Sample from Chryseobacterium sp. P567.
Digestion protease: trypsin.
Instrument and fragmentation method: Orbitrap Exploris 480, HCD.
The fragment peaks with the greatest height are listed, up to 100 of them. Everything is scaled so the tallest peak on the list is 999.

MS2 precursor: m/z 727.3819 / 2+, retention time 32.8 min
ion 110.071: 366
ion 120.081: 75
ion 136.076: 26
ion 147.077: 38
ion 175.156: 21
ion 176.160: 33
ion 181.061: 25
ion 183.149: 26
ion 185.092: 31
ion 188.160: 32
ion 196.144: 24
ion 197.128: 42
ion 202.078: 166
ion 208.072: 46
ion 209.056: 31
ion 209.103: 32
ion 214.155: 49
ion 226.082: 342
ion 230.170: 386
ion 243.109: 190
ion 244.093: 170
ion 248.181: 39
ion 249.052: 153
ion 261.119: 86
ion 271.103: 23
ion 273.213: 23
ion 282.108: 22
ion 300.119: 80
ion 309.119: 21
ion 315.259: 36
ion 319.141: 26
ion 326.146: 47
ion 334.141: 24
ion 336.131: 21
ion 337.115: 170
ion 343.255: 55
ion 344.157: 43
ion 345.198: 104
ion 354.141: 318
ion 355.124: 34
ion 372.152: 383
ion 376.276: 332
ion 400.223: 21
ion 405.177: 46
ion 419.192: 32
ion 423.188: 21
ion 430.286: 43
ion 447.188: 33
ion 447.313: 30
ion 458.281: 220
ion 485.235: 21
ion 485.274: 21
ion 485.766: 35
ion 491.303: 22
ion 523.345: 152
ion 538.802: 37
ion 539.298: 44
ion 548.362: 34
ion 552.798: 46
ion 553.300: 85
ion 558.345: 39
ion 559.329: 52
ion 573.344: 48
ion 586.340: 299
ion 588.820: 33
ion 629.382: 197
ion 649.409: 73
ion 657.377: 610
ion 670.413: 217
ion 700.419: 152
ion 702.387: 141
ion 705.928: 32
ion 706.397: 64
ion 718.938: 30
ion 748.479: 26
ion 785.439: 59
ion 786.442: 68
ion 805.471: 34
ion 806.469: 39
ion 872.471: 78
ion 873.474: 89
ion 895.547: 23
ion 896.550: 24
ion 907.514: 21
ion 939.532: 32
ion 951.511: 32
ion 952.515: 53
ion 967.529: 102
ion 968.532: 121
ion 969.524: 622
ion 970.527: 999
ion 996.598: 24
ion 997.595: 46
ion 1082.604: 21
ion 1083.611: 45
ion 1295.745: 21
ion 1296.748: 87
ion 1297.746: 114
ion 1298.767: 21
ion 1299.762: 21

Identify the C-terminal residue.
Lysine, symbol K.

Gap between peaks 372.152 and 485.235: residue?
The difference is 113.083, which corresponds to leucine or isoleucine (L/I), residue mass 113.084.

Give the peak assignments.
y_1 (376.276), y_2 (523.345), y_3 (670.413), y_4 (785.439), y_5 (872.471), y_6 (969.524), y_7 (1082.604), b_2 (244.093), b_3 (372.152), b_4 (485.235), y_6-H2O (951.511), b_2-H2O (226.082), b_3-H2O (354.141), b_3-NH3 (355.124), a_3 (344.157), int PSD-H2O (282.108), int PSD (300.119), int PSDF (447.188), imm F (120.081), cleaved tag (230.170)

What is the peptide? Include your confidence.
  ENQIPSDFFK[+229.1629]	0.99

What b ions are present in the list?
b2, b3 and b4.

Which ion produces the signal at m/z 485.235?
At m/z 485.235 the ion is b_4, which denotes the first 4 residues (ENQI), charge 1+.